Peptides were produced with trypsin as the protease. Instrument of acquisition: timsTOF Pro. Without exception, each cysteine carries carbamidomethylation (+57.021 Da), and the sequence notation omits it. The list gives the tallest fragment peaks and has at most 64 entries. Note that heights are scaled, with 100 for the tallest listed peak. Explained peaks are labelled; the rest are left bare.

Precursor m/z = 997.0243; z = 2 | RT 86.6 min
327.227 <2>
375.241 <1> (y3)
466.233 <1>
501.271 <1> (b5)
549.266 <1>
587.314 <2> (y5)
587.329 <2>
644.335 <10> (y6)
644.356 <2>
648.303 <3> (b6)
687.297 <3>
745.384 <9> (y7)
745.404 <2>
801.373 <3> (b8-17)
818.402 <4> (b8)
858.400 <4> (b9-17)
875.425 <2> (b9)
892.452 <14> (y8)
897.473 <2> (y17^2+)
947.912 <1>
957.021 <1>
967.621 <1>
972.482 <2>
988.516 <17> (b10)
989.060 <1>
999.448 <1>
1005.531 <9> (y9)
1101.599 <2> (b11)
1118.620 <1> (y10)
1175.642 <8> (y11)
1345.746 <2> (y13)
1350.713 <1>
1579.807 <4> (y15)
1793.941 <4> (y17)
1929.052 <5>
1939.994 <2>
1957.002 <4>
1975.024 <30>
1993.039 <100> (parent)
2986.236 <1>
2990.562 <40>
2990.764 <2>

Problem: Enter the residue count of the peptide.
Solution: 19 residues in total.

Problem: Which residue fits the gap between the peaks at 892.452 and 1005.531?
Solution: gap=113.079; residue=leucine or isoleucine (L/I); residue mass=113.084

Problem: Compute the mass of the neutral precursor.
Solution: It comes to 1992.034 Da, via (m/z − 1.00728) × 2.

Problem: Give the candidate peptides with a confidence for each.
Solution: QALTSM[+15.9949]GLGLLFTGPDLSR
Estimated confidence: very strong
Not ruled out: none

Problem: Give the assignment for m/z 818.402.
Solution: The signal at m/z 818.402 is annotated b8: the first 8 residues (QALTSMGL), charge 1+.

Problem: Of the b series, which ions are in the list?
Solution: b5, b6, b8, b9, b10 and b11.

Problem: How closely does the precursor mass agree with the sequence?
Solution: The m/z should be 997.0248 in theory, so the error is -0.5 ppm.